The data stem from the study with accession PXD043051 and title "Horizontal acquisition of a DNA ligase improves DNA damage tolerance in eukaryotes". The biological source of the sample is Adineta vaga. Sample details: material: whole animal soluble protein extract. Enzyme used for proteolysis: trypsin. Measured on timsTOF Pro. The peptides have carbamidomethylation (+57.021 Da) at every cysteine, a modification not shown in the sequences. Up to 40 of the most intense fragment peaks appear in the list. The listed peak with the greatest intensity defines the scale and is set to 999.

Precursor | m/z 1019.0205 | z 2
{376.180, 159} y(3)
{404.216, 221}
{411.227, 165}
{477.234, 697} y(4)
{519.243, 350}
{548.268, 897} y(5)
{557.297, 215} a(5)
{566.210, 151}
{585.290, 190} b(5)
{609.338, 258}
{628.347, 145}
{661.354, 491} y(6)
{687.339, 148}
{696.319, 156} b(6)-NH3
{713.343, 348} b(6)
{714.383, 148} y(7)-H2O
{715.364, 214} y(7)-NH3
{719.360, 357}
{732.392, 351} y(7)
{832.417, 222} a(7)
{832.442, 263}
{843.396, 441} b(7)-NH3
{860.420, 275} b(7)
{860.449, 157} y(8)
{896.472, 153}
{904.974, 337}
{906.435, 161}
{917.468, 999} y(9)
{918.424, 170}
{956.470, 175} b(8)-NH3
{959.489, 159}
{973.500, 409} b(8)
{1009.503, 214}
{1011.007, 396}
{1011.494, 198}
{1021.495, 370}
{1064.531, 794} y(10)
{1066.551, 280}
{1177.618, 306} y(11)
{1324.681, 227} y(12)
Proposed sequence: LLDNEQFLFGQALATDNK
Estimated probability: 99%
PTMs: none; Elemental formula: C91H141N23O30; Calculated mass: 2036.0215 Da; Share of listed intensity explained: 64%